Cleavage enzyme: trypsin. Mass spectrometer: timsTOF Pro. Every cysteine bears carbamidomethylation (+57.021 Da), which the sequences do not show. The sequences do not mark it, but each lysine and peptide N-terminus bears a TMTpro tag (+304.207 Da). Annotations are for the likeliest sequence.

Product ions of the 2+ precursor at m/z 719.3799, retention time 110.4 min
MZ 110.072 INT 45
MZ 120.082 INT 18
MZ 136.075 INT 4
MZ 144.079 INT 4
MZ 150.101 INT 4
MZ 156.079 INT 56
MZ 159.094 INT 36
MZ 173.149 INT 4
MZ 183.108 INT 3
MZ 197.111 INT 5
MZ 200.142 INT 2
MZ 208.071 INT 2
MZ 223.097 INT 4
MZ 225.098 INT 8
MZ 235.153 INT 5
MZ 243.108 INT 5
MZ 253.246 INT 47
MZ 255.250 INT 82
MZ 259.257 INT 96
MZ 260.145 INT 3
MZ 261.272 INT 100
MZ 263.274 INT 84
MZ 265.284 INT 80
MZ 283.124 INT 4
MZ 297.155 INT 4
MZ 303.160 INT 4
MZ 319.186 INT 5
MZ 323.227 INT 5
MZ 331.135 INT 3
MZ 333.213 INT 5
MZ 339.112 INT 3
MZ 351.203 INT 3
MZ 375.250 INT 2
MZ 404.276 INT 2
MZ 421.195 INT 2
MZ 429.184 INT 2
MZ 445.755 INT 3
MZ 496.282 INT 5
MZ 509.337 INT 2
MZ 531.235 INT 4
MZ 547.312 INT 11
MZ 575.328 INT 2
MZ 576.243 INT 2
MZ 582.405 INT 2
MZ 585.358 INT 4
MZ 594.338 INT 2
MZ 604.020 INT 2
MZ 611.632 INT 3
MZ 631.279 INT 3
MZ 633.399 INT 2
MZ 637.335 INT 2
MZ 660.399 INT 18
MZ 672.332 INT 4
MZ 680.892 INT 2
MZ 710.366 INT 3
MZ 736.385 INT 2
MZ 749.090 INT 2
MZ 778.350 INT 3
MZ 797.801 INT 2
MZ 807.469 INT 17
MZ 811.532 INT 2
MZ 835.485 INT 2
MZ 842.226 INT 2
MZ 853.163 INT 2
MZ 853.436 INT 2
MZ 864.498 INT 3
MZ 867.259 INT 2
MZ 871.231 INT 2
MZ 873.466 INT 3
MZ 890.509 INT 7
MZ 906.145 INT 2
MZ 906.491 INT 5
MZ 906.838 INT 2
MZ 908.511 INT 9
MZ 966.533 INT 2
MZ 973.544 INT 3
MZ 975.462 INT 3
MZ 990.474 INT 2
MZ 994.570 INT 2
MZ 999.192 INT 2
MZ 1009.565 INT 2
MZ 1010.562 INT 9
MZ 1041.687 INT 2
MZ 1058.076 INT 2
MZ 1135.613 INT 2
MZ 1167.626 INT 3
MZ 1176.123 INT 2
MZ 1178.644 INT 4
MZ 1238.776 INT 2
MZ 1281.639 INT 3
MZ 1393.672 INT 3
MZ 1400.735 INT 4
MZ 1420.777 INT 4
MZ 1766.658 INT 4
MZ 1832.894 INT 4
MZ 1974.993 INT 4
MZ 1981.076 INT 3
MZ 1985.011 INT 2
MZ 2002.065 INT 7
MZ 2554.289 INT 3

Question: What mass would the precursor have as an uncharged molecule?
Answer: That works out to 1436.745 Da: (m/z − 1.00728) × 2.

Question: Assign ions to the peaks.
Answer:
mz,ion
156.079,y1
110.072,immonium H
159.094,immonium W
120.082,immonium F
660.399,b3
807.469,b4
547.312,b2
908.511,b5
225.098,y2-H2O
890.509,b5-H2O
243.108,y2
631.279,y5
710.366,precursor-H2O^2+
778.350,y6
1009.565,b6
429.184,y3

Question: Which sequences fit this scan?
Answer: QNLFTTWSH
ID confidence: 99%

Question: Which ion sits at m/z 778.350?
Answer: The peak at m/z 778.350 comes from y6, that is, the last 6 residues (FTTWSH), charge 1+.

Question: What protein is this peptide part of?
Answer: Cytoplasmic dynein 1 heavy chain 1 (Dync1h1, A0A8C2QIZ6), residues 3530 to 3538 (other genes whose proteins hold it: 2).

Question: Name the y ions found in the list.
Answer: y1, y2, y3, y5 and y6.

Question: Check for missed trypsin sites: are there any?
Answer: None were missed.